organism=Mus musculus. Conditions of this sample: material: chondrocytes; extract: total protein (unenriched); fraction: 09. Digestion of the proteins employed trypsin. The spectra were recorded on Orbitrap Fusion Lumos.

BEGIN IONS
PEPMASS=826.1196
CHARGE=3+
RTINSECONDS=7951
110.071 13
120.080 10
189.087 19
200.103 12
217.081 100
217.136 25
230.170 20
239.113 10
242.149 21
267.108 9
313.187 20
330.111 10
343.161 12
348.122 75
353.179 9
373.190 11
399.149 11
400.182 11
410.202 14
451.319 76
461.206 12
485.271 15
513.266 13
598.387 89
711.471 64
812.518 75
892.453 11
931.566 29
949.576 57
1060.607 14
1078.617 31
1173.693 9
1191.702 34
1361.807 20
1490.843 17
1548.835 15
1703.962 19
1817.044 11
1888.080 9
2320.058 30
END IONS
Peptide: TDMIQALGGVEGILEHTLFK[TMTpro]
Match probability: 0.99
Modifications: a TMTpro tag on K20; Monoisotopic mass: 2475.3368 Da; Precursor mass error: +0.1 ppm; Explained intensity: 84%; Protein match: Pre-mRNA-processing-splicing factor 8 (Prpf8, Q99PV0); Position in protein: 1472-1491; Observed mass: 2475.337 Da; Residues whose order the peaks leave open: T1-D2, G8-V10, G12-I13
Matched peaks:
mz,ion
217.08,b2
598.39,y2
451.32,y1
348.12,b3
812.52,y4
711.47,y3
949.58,y5
1191.70,y7
1078.62,y6
931.57,y5-H2O
242.15,internal IQ
313.19,internal IQA
1361.81,y9
189.09,a2
1703.96,y13
1490.84,y10
1060.61,y6-H2O
110.07,imm(H)
343.16,internal GGVE
461.21,b4
200.10,internal QA
373.19,internal MIQ
1817.04,y14
239.11,internal HT
330.11,b3-H2O
120.08,imm(F)
267.11,internal EH
1888.08,y15
1173.69,y7-H2O